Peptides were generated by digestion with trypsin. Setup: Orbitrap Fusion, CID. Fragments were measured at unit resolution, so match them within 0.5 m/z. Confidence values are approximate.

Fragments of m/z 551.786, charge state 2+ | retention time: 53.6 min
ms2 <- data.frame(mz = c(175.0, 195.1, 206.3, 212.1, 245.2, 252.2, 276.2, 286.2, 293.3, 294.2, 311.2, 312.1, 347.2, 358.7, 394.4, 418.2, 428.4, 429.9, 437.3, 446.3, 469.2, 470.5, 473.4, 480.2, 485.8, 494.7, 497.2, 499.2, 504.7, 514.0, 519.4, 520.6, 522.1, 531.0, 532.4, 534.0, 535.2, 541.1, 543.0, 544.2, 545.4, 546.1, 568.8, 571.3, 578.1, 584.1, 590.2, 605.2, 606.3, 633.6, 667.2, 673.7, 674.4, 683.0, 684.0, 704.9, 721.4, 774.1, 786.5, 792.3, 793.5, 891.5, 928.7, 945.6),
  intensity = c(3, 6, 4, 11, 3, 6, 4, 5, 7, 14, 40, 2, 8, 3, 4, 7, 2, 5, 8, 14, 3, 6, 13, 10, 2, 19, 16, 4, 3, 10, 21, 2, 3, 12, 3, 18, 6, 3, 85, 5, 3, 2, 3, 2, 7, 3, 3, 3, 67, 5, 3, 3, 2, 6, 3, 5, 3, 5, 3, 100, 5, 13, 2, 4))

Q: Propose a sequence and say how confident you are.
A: NPVWSTAATR
Match confidence: firm

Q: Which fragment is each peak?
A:
  175.0 y1
  195.1 b2-NH3
  212.1 b2
  276.2 y2
  293.3 b3-H2O
  294.2 b3-NH3
  311.2 b3
  347.2 y3
  418.2 y4
  446.3 y8++
  469.2 a4
  480.2 b4-NH3
  494.7 y9++
  497.2 b4
  519.4 y5
  520.6 y5 isotope
  543.0 prec-H2O++
  606.3 y6
  792.3 y7
  793.5 y7 isotope
  891.5 y8

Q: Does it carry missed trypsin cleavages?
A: No site was missed.

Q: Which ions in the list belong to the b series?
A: b2, b3 and b4.

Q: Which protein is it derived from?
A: Tenascin (PAPYR_951, A0ABQ8UT77), residues 2452 to 2461; it is shared, with other genes numbering 1.